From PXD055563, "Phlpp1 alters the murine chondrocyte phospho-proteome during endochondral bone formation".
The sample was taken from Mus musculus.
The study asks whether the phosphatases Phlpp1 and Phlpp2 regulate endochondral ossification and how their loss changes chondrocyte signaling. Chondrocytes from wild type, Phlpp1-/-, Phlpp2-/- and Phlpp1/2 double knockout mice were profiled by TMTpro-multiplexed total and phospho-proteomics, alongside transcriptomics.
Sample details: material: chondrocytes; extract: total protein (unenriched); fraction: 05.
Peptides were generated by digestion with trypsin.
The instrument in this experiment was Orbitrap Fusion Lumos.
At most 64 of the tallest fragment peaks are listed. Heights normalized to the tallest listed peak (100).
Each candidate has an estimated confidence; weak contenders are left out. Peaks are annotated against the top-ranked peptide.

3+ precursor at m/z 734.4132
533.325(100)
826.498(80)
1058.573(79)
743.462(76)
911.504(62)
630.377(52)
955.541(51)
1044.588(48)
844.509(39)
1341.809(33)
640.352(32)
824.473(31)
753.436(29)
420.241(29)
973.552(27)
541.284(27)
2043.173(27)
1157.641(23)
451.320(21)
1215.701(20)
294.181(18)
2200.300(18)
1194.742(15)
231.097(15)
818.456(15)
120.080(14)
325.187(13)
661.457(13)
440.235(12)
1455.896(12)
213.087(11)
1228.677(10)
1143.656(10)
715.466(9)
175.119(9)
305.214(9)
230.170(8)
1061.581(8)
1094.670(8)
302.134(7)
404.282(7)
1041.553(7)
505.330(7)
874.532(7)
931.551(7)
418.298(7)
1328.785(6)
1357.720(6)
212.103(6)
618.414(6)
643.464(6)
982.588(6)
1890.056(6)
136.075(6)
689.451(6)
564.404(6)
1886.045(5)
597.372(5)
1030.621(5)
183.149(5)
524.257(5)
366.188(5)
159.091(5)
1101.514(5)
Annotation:
F immonium	120.080
y1	175.119
int. TE-H2O	213.087
int. TE	231.097
int. TEA	302.134
whole tag	305.214
y3-NH3	366.188
b1	420.241
y4	440.235
a2	505.330
y5-NH3	524.257
b2	533.325
y5	541.284
b3	630.377
y6	640.352
a4	715.466
b4	743.462
y7	753.436
y8	824.473
b5-H2O	826.498
b5	844.509
y9	911.504
b6-H2O	955.541
b6	973.552
y10-NH3	1041.553
b7	1044.588
y10	1058.573
b8	1143.656
y11	1157.641
y12	1228.677
y13	1357.720
Shortlist: {"[TMTpro]-DLPITEAVFSALVTGHAR": "99%"}
Modified residues: a TMTpro tag on the N-terminus | Elemental formula: C93[13C]7H162N24[15N]2O29 | Calculated mass: 2200.2177 Da | Precursor error: +0.1 ppm | Explained intensity: 73% | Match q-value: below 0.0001 | Source protein: Leucine-rich PPR motif-containing protein, mitochondrial (Lrpprc, Q6PB66) | Protein positions: 226-243 | Protein's organism: Mus musculus | Residues whose order the peaks leave open: G15-A17